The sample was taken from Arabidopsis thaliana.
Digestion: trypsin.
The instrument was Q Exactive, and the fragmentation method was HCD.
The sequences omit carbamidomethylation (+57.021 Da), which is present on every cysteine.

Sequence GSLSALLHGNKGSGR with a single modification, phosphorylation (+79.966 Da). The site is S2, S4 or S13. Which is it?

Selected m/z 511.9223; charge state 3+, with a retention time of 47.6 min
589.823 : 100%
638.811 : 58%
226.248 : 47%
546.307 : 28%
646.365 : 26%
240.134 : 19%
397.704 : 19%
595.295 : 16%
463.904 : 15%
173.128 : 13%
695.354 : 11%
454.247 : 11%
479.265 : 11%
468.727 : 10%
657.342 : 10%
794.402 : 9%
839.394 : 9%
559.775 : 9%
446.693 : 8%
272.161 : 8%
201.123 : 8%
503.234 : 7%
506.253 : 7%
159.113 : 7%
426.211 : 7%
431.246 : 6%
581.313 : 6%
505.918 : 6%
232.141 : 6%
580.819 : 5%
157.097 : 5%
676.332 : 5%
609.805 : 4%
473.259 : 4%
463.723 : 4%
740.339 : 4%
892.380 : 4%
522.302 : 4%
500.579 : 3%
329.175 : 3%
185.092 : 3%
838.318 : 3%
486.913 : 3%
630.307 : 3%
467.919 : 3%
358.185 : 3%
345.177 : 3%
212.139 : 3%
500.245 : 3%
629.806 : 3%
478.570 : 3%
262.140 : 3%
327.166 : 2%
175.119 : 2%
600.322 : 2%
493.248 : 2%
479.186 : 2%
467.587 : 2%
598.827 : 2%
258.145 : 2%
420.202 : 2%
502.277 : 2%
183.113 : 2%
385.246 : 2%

GSLSALLHGNKGS[+79.9663]GR, modified at S13. Judged by y8++ at 446.693, y10++ at 559.775 and y11++ at 595.295, the fit is to S13 and not to S4. It is S13, and not S2, that fits y11++ at 595.295, y12++ at 638.811 and y13++ at 695.354.

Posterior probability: 99%
Ions assigned: 173.128 internal-SL-CO, 175.119 y1, 183.113 internal-SL-H2O, 201.123 internal-SL, 232.141 y2, 240.134 b3-H2O, 258.145 b3, 272.161 internal-LSA, 327.166 b4-H2O, 329.175 y7-H3PO4++, 345.177 b4, 358.185 y4-H3PO4, 385.246 internal-LSAL, 397.704 y8-H3PO4++, 426.211 y12+++, 446.693 y8++, 454.247 y9-H3PO4++, 463.904 y13+++, 479.265 parent-H3PO4+++, 503.234 y9++, 505.918 parent-H2O+++, 506.253 parent-NH3+++, 546.307 y11-H3PO4++, 559.775 y10++, 589.823 y12-H3PO4++, 595.295 y11++, 600.322 y6-H3PO4, 629.806 y12-H2O++, 630.307 y12-H2O++ isotope, 638.811 y12++, 646.365 y13-H3PO4++, 657.342 y7-H3PO4, 695.354 y13++, 794.402 y8-H3PO4, 892.380 y8